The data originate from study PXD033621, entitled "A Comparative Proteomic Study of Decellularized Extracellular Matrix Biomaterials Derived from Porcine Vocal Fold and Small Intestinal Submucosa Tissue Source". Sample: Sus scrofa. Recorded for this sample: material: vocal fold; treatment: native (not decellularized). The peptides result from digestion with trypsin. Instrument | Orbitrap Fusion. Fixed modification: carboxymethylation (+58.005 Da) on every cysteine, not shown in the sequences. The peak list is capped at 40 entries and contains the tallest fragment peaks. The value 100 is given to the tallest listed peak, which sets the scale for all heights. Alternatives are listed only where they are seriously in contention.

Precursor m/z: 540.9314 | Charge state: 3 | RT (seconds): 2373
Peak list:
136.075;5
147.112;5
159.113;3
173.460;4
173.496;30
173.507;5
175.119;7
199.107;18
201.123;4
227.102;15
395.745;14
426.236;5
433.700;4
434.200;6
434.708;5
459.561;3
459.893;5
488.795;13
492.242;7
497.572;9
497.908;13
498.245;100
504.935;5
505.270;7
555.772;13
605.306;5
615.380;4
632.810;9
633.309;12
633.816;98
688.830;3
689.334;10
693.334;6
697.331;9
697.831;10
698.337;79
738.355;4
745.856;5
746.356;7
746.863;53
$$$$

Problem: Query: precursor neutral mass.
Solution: The neutral mass is 1619.772 Da, from (m/z − 1.00728) × 3.

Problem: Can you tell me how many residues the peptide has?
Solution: 14 amino acid residues.

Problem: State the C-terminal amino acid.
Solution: Arginine, symbol R.

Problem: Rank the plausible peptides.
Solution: GAPEGVIERCNYVR
Estimated probability: 99%

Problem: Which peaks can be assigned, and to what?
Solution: 136.08 (Imm-Y); 175.12 (y1); 199.11 (int PE-CO); 227.10 (int PE); 434.71 (y6++); 498.25 (y12+++); 555.77 (y8++); 605.31 (y9++); 633.82 (y10++); 689.33 (y11-H2O++); 698.34 (y11++); 738.36 (y12-NH3++); 746.86 (y12++)